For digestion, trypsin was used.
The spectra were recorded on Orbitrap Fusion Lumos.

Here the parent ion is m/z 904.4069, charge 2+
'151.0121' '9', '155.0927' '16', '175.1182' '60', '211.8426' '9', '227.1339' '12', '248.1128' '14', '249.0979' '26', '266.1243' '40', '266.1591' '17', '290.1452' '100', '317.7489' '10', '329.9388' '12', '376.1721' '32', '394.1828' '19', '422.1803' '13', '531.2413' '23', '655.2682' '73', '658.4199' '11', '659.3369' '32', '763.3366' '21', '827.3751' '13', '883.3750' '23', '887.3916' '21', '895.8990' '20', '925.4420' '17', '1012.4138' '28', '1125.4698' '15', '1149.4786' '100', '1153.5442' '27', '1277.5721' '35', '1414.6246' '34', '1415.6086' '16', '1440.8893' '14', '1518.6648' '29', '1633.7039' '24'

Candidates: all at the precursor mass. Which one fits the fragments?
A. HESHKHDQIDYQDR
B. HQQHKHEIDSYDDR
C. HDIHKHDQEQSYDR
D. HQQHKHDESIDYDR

HQQHKHEIDSYDDR, listed as B.

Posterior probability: 0.99
Interpreted peaks:
| m/z | ion |
|---|---|
| 175.1182 | y1 |
| 248.1128 | b2-H2O |
| 249.0979 | b2-NH3 |
| 266.1243 | b2 |
| 266.1591 | int(HK) |
| 290.1452 | y2 |
| 376.1721 | b3-H2O |
| 394.1828 | b3 |
| 531.2413 | b4 |
| 655.2682 | y5 |
| 659.3369 | b5 |
| 763.3366 | y12-NH3 2+ |
| 827.3751 | y13-NH3 2+ |
| 883.3750 | y7 |
| 895.8990 | precursor-NH3 2+ |
| 925.4420 | b7 |
| 1012.4138 | y8 |
| 1149.4786 | y9 |
| 1153.5442 | b9 |
| 1277.5721 | y10 |
| 1414.6246 | y11 |
| 1518.6648 | b12 |
| 1633.7039 | b13 |